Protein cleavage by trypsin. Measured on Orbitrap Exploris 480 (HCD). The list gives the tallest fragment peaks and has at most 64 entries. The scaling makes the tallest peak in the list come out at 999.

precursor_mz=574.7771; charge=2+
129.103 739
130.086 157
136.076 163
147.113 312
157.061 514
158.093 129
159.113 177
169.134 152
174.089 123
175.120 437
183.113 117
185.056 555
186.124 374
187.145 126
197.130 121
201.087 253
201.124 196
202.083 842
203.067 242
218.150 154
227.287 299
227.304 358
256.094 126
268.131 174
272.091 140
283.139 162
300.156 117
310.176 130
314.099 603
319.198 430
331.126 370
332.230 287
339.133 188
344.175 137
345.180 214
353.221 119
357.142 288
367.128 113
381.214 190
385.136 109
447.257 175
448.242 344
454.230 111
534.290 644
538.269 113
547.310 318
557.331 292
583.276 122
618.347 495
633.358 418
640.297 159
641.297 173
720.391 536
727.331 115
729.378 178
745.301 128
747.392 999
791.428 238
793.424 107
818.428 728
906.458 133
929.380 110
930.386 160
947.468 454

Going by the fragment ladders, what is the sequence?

The neutral mass calculated from the precursor m/z 574.7771 and charge 2+ is 1147.540 Da.

y series (read from the C-terminus; start 19.018, water plus a proton):
y1 147.113: +128.095 = K
y2 218.150: +71.037 = A
y3 319.198: +101.048 = T
y4 448.242: +129.044 = E
y5 547.310: +99.068 = V
y6 618.347: +71.037 = A
y7 747.392: +129.045 = E
y8 818.428: +71.036 = A
y9 947.468: +129.040 = E
Interval from the last y ion to the full peptide (MH+): 201.08 = perhaps N + S (order unknown)

For the b series, read from the N-terminus and start from a proton (1.007):
b2 202.083: +201.076 = perhaps N + S (order unknown)
b3 331.126: +129.043 = E

That gives (201.076 Da)EAEAVETAK; these steps do not settle the rest.

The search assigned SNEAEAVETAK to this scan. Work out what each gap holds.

201.076 Da is SN, whose residues add up to 201.075.
Total: 1147.536 Da calculated, 1147.540 Da from the precursor.

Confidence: confident
Peak annotations: 129.103 [y1-H2O], 130.086 [y1-NH3], 147.113 [y1], 174.089 [a2], 185.056 [b2-NH3], 201.087 [EA internal], 201.124 [y2-NH3], 202.083 [b2], 218.150 [y2], 300.156 [EAV internal], 314.099 [b3-NH3], 319.198 [y3], 331.126 [b3], 385.136 [b4-NH3], 448.242 [y4], 547.310 [y5], 618.347 [y6], 729.378 [y7-H2O], 747.392 [y7], 818.428 [y8], 947.468 [y9]